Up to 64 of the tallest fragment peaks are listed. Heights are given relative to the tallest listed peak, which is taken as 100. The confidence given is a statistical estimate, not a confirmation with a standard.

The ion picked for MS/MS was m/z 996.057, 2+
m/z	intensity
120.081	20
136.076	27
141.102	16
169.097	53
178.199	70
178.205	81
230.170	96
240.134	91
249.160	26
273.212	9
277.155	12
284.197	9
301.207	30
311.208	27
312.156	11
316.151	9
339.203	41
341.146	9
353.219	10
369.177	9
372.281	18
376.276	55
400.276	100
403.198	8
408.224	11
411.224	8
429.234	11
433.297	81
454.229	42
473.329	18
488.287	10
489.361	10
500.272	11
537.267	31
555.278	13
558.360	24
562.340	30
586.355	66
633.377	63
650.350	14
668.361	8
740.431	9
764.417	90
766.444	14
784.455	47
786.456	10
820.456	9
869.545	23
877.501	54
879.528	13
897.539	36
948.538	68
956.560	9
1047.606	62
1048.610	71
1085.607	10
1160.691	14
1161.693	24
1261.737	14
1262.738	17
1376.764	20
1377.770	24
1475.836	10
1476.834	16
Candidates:
- LYPAAVDTIVAIMAEGK(tmt) (0.99)
Molecular formula: C88[13C]4H152N19[15N]O26S; Calculated mass: 1990.1012 Da; Bonds covered: 13 of 16; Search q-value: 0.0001; Protein's organism: Mus musculus; Order taken from the database: L1-Y2, P3-A5
Identified fragments:
m/z 376.28: y1+
m/z 433.30: y2+
m/z 562.34: y3+
m/z 633.38: y4+
m/z 764.42: y5+
m/z 877.50: y6+
m/z 948.54: y7+
m/z 1047.61: y8+
m/z 1160.69: y9+
m/z 1261.74: y10+
m/z 1376.76: y11+
m/z 1475.84: y12+
m/z 277.16: b2+
m/z 249.16: a2+
m/z 240.13: int PAA
m/z 284.20: int IVA
m/z 316.15: int VDT
m/z 339.20: int PAAV
m/z 403.20: int YPAA
m/z 429.23: int VDTI
m/z 454.23: int PAAVD
m/z 555.28: int PAAVDT
m/z 136.08: immonium Y
m/z 230.17: tag ion
m/z 1048.61: y8+ isotope
m/z 1262.74: y10+ isotope
m/z 1377.77: y11+ isotope
m/z 1476.83: y12+ isotope

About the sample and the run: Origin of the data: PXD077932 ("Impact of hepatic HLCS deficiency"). The sample was obtained from Mus musculus. Sample details: run type: fraction series; material: liver; genotype: Hlcs floxed; time: 24 h fasted; tmt mix: eGFP-injected control and iCre-injected Hlcs liver knockout; fraction: 11. Peptides were produced with trypsin as the protease. Instrument: Orbitrap Fusion Lumos, HCD.